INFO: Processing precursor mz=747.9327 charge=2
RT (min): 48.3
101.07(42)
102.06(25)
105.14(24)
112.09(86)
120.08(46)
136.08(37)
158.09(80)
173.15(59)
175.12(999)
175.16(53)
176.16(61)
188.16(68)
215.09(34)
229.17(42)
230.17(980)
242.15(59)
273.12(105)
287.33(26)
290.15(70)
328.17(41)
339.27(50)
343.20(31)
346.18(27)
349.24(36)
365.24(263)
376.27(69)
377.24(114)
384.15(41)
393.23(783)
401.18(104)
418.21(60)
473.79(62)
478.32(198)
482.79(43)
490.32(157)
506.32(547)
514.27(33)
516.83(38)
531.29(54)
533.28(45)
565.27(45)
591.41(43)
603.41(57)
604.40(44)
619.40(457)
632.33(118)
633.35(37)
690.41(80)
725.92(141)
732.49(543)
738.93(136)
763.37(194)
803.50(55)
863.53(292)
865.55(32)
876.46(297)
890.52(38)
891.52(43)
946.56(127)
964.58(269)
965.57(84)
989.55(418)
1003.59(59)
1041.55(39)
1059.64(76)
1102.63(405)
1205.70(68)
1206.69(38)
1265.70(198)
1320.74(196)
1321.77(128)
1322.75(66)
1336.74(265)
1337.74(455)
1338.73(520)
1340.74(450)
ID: [+229.1629]-YIILMTLQDR [confident]
Mods: a TMT 6/10/11-plex tag on the N-terminus; Chemical formula: C65[13C]4H116N15[15N]O18S; Calculated monoisotopic mass: 1493.8479 Da; Precursor error: +2.0 ppm; Intensity explained: 67%; Bonds covered: 9 of 9; Protein: NADP-dependent malic enzyme, mitochondrial (Me3, Q8BMF3); Protein positions: 107-116; Protein's organism: Mus musculus; Precursor neutral mass: 1493.851 Da; Residues whose order the peaks leave open: none
What each peak is: immonium Q at 101.07 | immonium R-NH3 at 112.09 | immonium Y at 136.08 | y1-NH3 at 158.09 | y1 at 175.12 | cleaved tag at 230.17 | LQ internal at 242.15 | y2-NH3 at 273.12 | y2 at 290.15 | LMT-H2O internal at 328.17 | TLQ internal at 343.20 | LMT internal at 346.18 | a1 at 365.24 | b1 at 393.23 | y3-NH3 at 401.18 | y3 at 418.21 | a2 at 478.32 | b2 at 506.32 | y4-NH3 at 514.27 | y4 at 531.29 | a3 at 591.41 | b3 at 619.40 | y5 at 632.33 | b4 at 732.49 | parent-H2O²⁺ at 738.93 | y6 at 763.37 | b5 at 863.53 | y7 at 876.46 | b6-H2O at 946.56 | b6 at 964.58 | y8 at 989.55 | b7-H2O at 1059.64 | y9 at 1102.63 | b9 at 1320.74

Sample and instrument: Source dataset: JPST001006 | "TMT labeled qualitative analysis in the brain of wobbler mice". The analysed material came from Mus musculus. Proteolysis was carried out with trypsin. The instrument was Q Exactive.